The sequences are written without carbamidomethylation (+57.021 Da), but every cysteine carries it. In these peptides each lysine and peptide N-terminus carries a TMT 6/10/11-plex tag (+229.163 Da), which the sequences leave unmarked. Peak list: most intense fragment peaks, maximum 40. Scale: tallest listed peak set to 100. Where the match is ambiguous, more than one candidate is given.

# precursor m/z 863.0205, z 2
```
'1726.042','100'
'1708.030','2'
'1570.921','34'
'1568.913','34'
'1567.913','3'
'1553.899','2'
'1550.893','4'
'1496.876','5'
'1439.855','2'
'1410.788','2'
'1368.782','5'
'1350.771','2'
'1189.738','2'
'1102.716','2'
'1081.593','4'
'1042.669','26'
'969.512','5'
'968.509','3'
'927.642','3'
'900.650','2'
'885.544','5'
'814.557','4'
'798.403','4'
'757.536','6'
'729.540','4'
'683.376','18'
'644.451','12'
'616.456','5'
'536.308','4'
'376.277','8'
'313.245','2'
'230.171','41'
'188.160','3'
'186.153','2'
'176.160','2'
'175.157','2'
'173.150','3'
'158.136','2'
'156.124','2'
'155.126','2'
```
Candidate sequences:
1) GKIGLDFCK, probability 0.99
PTMs: only the fixed ones
Chemical formula: C70[13C]12H136N15[15N]3O19S
Calculated mass: 1724.0263 Da
Precursor mass error: +0.1 ppm
Share of listed intensity explained: 39%
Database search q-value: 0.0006
Ion assignments: {"intact tag": 230.171, "b6": 1042.669, "y3": 683.376, "b2": 644.451, "y1": 376.277, "b3": 757.536, "a2": 616.456, "y2": 536.308, "y7": 1081.593, "y4": 798.403, "b4": 814.557, "a3": 729.540, "y6": 968.509, "b5": 927.642, "b7": 1189.738}

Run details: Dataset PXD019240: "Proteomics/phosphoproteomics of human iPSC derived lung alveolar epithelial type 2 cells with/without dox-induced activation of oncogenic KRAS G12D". Taxonomy: Homo sapiens. Cleavage enzyme: trypsin. Data acquired on Q Exactive HF-X. Multiply charged fragments may be listed at their singly charged m/z, since the data were charge-deconvoluted.